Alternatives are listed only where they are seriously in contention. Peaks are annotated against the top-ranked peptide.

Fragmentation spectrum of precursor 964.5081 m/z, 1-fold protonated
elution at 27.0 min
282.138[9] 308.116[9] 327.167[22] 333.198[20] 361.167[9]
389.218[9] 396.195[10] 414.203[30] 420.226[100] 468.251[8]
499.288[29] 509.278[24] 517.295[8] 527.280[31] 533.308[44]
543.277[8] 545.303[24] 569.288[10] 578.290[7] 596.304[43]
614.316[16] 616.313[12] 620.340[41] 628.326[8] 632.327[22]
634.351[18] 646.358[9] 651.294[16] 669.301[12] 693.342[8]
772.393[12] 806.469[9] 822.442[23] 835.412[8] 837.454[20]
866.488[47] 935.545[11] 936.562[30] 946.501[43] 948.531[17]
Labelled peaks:
| m/z | ion |
|---|---|
| 333.20 | y2 +WK |
| 420.23 | y3 +S |
| 533.31 | y4 +L |
| 620.34 | y5 +S |
| 822.44 | y7 +TT |
| 545.30 | b6 |
| 632.33 | b7 +S |
| 327.17 | b4-H2O |
| 414.20 | b5-H2O |
| 527.28 | b6-H2O |
| 614.32 | b7-H2O |
| 517.30 | a6 |
| 946.50 | p-H2O |
Interpretation: AATTSLSWK (secure)
Theoretical neutral mass: 963.5025 Da
Precursor error: -1.8 ppm
From protein: Hypoxia-inducible factor 1-alpha (HIF1A, Q16665)
Location: 745-753
Taxon: Homo sapiens
Observed mass: 963.501 Da
Residues whose order the peaks leave open: W8-K9

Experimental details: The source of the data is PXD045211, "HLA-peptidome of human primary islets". The sample originates from Homo sapiens. Sample conditions: material: pancreatic islets; clinical group: non-diabetic donor; treatment: none (untreated); extract: HLA class I-bound peptides (W6/32 immunoprecipitation). Note that the peptides were measured with no protease digestion. The mass spectrometer used for acquisition was timsTOF SCP.